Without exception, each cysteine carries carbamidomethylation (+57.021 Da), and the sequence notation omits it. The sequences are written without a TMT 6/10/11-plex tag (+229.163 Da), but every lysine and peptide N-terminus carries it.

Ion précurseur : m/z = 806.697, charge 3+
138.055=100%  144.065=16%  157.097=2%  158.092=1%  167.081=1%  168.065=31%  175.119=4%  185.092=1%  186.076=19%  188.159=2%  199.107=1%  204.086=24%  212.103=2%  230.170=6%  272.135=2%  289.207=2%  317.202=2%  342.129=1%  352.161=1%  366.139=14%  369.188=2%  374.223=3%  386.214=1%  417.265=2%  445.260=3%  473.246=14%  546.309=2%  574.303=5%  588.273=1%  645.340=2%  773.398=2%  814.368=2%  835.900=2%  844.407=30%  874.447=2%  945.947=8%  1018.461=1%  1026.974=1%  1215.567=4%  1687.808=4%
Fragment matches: 175.119 (y1) | 386.214 (y3) | 473.246 (y4) | 588.273 (y5) | 814.368 (y7) | 317.202 (b1) | 374.223 (b2) | 445.260 (b3) | 574.303 (b4) | 645.340 (b5) | 773.398 (b6) | 874.447 (b7) | 1215.567 (b10) | 158.092 (y1-NH3) | 272.135 (y2-NH3) | 369.188 (y3-NH3) | 289.207 (a1) | 417.265 (a3) | 546.309 (a4) | 138.055 (oxonium HexNAc fragment) | 144.065 (oxonium HexNAc fragment) | 168.065 (oxonium HexNAc-2H2O) | 186.076 (oxonium HexNAc-H2O) | 204.086 (oxonium HexNAc) | 366.139 (oxonium HexHexNAc) | 844.407 (Y0++) | 945.947 (Y1++) | 1687.808 (Y0) | 157.097 (internal SP-CO) | 167.081 (internal SP-H2O) | 185.092 (internal SP) | 199.107 (internal TP) | 212.103 (internal PN) | 342.129 (internal PED) | 230.170 (intact tag)
Sequence: SGAEAQTPEDSPN[Glycan:HexNAc2Hex2]R (90%)
PTMs: an N-glycan of composition HexNAc2Hex2 on N13
Share of listed intensity explained: 98%
Cleavages seen: 11 of 13
Taxon: Homo sapiens
Residues whose order the peaks leave open: P8-E9, P12-N13

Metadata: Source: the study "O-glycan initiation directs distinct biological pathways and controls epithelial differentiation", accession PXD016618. Derived from Homo sapiens. Sample details: run type: fraction series; strain: HaCaT; material: keratinocyte cell line; extract: Jacalin lectin enriched desialylated O-glycopeptides; method: TMT10plex, Orbitrap Fusion, HCD/ETD; mixed conditions: wild type, GALNT1 knockout, GALNT2 knockout, GALNT3 knockout (three clones each); fraction: high pH wash. Digestion: trypsin.